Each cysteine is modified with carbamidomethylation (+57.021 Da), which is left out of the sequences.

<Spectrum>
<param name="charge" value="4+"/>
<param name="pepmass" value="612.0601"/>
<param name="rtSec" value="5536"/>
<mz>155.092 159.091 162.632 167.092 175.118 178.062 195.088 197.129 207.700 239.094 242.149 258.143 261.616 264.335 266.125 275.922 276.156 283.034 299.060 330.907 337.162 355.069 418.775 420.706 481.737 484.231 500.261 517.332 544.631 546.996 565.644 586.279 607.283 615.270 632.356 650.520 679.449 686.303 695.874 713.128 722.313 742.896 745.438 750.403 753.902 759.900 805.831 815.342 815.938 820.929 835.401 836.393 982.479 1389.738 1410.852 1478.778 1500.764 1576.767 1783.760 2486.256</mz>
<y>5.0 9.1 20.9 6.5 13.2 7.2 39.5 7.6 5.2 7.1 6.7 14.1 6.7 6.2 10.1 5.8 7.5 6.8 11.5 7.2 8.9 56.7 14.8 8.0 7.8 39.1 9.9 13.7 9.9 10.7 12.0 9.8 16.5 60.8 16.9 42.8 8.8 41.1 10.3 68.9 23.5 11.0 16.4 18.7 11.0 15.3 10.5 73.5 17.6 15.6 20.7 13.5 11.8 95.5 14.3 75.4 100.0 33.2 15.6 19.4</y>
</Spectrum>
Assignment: HQAFMAELQSNKEWLDKIEK
Chance of being right: 99%
Modified residues: none | Monoisotopic mass: 2444.2158 Da | Precursor mass error: -1.9 ppm | Explained intensity: 43% | Observed mass: 2444.211 Da | Stretches of unproven order: H1-Q2, L8-Q9, S10-W14, K17-I18, E19-K20
Peak identities:
276.156 y2
517.332 y4
632.356 y5
745.438 y6
1389.738 y11
815.938 y13²⁺
266.125 b2
337.162 b3
484.231 b4
615.270 b5
686.303 b6
815.342 b7
258.143 y2-H2O
1500.764 y12-NH3
750.403 y12-H2O²⁺
242.149 internal LQ
159.091 W immonium

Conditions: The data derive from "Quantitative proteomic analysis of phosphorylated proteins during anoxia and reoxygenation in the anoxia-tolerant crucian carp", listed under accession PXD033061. Sample source (organism): Carassius carassius. Experimental condition: material: brain; extract: phosphopeptides (TiO2 enrichment). Enzymatic digestion was performed using trypsin. Instrument = Q Exactive.